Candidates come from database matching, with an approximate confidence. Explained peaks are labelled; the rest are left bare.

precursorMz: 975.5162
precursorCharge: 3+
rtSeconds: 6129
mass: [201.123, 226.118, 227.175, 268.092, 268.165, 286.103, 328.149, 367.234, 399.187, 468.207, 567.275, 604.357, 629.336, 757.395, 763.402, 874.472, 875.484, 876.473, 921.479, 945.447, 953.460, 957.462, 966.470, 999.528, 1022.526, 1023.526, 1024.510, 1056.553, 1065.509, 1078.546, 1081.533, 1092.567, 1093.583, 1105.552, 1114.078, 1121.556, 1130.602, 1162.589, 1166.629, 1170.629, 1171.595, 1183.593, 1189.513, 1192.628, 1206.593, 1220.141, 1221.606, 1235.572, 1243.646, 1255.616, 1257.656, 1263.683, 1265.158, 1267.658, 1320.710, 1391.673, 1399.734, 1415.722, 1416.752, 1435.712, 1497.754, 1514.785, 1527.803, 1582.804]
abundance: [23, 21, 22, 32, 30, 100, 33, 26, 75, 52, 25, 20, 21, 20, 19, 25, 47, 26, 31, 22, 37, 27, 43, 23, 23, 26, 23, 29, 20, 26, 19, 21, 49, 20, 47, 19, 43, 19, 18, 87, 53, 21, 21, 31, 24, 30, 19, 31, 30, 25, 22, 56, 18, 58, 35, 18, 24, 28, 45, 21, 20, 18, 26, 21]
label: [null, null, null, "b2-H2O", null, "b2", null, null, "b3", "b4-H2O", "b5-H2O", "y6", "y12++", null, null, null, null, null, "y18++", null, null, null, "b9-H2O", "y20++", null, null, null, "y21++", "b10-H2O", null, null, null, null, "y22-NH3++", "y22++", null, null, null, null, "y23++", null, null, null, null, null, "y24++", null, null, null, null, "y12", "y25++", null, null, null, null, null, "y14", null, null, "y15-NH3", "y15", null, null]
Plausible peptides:
1. [Acetyl]-DQLSVLDNGVDIVVGTPGRLDDLVSTGK 0.30
Measured neutral mass: 2923.527 Da

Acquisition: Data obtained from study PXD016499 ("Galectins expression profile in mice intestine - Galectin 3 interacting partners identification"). Sample origin: Mus musculus. Sample conditions: strain: C57BL/6; material: jejunum enterocytes. The proteins underwent trypsin digestion. The peptide ions were fragmented by HCD.